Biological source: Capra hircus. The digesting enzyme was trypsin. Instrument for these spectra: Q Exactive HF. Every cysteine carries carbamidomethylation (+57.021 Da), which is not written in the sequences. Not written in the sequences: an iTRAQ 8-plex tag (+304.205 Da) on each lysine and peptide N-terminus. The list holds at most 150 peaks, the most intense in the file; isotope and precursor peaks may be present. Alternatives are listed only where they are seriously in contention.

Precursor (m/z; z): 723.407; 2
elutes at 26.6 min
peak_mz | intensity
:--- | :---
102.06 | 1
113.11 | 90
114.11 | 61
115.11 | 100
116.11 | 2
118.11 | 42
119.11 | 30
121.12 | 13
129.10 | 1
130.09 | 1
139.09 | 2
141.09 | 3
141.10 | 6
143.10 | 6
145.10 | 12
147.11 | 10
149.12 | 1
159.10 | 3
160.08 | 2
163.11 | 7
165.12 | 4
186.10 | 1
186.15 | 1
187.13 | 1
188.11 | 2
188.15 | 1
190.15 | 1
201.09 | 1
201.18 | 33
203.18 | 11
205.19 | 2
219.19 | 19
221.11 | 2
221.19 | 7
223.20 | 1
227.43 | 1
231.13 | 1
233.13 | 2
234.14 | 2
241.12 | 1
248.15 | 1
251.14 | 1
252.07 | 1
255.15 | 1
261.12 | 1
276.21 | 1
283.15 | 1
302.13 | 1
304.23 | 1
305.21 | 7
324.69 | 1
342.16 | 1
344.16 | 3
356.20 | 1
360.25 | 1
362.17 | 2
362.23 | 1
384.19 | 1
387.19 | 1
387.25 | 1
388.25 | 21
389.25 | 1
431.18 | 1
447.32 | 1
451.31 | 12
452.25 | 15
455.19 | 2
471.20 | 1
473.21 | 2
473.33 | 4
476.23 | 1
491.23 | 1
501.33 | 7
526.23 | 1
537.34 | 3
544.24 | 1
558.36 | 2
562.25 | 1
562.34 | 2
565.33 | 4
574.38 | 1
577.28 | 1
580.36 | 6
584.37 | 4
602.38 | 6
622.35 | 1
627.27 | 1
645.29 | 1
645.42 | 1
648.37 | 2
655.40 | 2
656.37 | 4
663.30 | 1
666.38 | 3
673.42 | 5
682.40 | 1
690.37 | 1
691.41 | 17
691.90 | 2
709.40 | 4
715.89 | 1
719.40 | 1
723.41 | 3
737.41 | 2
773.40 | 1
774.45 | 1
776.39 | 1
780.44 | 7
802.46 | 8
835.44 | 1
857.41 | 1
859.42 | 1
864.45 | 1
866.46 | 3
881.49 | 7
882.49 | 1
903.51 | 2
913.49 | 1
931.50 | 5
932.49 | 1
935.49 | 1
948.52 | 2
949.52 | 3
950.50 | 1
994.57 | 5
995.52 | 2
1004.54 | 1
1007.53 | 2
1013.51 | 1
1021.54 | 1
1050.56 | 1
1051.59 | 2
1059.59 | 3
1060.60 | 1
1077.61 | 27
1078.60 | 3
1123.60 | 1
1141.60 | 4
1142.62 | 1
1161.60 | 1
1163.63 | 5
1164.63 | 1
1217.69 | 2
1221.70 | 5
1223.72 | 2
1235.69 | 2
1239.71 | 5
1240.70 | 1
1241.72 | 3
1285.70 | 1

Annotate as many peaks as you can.
451.31	y1
580.36	y2
709.40	y3
780.44	y4
881.49	y5
994.57	y6
452.25	b1
565.33	b2
666.38	b3
737.41	b4
866.46	b5
562.34	y2-H2O
864.45	y5-NH3
501.33	b2-CH4SO
602.38	b3-CH4SO
648.37	b3-H2O
673.42	b4-CH4SO
802.46	b5-CH4SO
931.50	b6-CH4SO
537.34	a2
691.41	parent-CH4SO²⁺
723.41	parent²⁺
102.06	immonium E
305.21	cleaved tag
113.11	reporter ion
114.11	reporter ion
115.11	reporter ion
116.11	reporter ion
118.11	reporter ion
119.11	reporter ion
121.12	reporter ion
882.49	y5 13C
932.49	b6-CH4SO 13C

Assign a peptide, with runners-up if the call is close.
- M(ox)LTAEEK 99%